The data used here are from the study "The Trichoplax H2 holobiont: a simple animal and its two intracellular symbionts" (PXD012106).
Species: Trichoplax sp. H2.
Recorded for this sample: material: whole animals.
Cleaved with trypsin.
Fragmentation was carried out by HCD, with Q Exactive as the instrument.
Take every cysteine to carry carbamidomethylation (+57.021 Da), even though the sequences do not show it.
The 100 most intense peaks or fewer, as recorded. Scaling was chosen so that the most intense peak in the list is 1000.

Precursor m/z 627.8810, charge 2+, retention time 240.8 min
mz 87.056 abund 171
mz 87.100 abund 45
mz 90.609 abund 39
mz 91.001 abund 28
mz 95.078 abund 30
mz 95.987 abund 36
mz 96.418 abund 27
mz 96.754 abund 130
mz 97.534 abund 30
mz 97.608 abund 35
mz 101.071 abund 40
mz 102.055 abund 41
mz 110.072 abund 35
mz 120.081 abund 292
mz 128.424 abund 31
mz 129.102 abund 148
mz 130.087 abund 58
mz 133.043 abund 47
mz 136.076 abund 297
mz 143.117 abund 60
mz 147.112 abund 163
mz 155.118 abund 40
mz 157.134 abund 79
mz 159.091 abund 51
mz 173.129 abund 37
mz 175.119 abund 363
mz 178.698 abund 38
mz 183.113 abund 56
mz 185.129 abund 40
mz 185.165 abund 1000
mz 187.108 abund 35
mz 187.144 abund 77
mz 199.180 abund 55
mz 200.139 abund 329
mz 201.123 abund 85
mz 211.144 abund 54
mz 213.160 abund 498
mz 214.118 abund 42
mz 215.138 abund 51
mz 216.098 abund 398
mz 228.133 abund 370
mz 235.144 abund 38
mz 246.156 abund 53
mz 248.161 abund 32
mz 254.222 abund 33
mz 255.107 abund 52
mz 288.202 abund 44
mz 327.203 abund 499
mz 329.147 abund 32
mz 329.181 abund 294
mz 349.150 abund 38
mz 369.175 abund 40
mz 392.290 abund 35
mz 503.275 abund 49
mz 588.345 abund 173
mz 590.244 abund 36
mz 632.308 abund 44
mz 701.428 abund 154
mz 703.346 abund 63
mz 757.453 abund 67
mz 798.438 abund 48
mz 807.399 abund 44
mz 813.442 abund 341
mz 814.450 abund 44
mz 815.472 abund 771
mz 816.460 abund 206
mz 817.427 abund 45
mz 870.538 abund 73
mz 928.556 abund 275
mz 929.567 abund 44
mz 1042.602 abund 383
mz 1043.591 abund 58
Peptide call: VLNINLNSVIR (confidence 99%)
Modified residues: none | Formula: C55H99N17O16 | Monoisotopic mass: 1253.7456 Da | Precursor mass error: +1.5 ppm | Intensity explained: 53% | Bond coverage: 7 of 10 | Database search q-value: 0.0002 | Measured neutral mass: 1253.747 Da | Residues whose order the peaks leave open: V1-L2, N7-V9
Annotated peaks:
185.165	a2
815.472	y7
327.203	b3
213.160	b2
1042.602	y9
228.133	internal LN
175.119	y1
200.139	internal LN-CO
928.556	y8
588.345	y5
87.056	imm. N
701.428	y6
288.202	y2
929.567	y8 13C
187.108	internal SV